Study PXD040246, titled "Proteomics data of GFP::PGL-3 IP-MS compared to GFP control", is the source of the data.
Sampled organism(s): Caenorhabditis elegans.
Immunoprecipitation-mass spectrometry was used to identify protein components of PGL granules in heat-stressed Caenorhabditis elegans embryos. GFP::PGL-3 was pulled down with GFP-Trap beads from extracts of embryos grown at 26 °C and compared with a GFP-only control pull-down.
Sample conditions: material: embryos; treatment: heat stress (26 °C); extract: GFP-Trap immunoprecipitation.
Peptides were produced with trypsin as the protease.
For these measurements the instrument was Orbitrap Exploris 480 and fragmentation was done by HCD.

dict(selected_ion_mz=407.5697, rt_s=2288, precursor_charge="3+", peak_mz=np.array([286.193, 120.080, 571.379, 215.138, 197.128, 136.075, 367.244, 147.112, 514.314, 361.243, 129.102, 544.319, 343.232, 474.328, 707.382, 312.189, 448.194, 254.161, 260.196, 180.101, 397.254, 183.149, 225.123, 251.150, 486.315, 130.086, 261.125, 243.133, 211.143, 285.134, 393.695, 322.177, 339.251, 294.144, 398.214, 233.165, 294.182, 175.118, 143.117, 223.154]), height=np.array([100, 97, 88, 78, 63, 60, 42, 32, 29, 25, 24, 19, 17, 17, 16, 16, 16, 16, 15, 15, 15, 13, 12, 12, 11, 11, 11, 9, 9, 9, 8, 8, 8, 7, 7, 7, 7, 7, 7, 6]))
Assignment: RPIFYFHIK
Conf.: secure, 99%
Mods: none; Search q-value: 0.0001; Protein match: Protein kinase domain-containing protein (CELE_T12G3.2, D3YT30); Position in protein: 468-476; Taxon: Caenorhabditis elegans
Peak identities:
147.112 → y1
260.196 → y2
397.254 → y3
544.319 → y4
707.382 → y5
254.161 → b2
367.244 → b3
514.314 → b4
129.102 → y1-H2O
130.086 → y1-NH3
175.118 → b3-H2O^2
339.251 → a3
486.315 → a4
398.214 → internal-FHI
448.194 → internal-YFH
120.080 → F immonium
136.075 → Y immonium